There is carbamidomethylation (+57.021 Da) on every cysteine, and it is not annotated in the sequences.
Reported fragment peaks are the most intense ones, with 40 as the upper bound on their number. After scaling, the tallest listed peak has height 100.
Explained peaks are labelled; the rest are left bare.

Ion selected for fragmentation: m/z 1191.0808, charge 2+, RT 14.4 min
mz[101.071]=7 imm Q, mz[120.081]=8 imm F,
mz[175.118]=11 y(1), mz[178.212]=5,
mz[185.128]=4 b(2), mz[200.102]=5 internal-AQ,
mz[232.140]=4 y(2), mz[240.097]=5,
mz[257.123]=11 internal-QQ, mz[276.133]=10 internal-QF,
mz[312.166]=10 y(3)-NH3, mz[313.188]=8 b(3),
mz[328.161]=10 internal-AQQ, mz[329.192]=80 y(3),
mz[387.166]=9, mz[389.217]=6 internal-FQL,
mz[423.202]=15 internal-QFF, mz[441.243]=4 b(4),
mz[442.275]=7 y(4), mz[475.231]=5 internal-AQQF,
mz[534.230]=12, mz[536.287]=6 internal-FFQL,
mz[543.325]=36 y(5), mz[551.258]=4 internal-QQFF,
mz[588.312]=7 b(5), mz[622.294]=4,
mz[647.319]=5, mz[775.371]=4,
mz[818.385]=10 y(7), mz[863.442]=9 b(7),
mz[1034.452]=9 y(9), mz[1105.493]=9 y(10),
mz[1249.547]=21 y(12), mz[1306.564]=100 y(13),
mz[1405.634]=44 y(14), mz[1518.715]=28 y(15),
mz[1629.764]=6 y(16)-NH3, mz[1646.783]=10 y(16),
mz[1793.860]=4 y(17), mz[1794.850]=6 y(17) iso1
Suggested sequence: IAQQFFQLVGGSASECDTIPGR, very strong, 99%
PTMs: only the fixed ones
Chemical formula: C103H161N29O34S
Mass error: -0.5 ppm
Share of listed intensity explained: 92%
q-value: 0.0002
Precursor neutral mass: 2380.147 Da
Residues whose order the peaks leave open: I1-A2, G11-S12, S14-E15, C16-D17

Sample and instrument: Cleavage enzyme: trypsin. Measurements were performed with Orbitrap Fusion Lumos as the instrument.